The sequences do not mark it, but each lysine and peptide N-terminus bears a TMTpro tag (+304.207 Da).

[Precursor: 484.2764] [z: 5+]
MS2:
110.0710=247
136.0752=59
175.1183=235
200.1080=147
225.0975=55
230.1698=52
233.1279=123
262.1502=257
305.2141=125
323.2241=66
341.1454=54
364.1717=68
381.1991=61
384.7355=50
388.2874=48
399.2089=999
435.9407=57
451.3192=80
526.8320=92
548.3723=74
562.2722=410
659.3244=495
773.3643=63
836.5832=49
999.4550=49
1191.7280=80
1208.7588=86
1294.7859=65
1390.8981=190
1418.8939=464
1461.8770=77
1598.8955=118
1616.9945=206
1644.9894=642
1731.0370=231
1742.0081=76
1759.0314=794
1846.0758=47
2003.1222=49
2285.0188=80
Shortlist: {"VKTDRPLPENPYHSR": "99%"}
Modifications: only the fixed ones
Molecular formula: C95[13C]14H175N27[15N]4O30
Precursor mass error: -0.7 ppm
Organism: Mus musculus
Neutral mass: 2416.346 Da
Residues the ladder does not order: V1-K2, T3-D4, P8-E9
Assignments: 399.21 (y3+); 1759.03 (b10+); 1644.99 (b9+); 659.32 (y5+); 1418.89 (b7+); 562.27 (y4+); 262.15 (y2+); 110.07 (imm. H); 175.12 (y1+); 1731.04 (a10+); 1616.99 (a9+); 1390.90 (a7+); 200.11 (y3++); 305.21 (whole tag); 526.83 (b4++); 1208.76 (b5+); 1191.73 (b5-NH3+); 1742.01 (b10-NH3+); 773.36 (y6+); 381.20 (y3-H2O+); 136.08 (imm. Y); 435.94 (b6+++); 225.10 (HS internal); 341.15 (PEN internal); 836.58 (b2+); 999.46 (y8+)

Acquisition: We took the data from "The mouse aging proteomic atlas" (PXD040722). Taxon: Mus musculus. Conditions of this sample: strain: C57BL/6J; genotype: wild type; mixed in run: ages 6, 15, 24 and 30 months. enzyme=trypsin. Acquisition instrument: Orbitrap Fusion Lumos.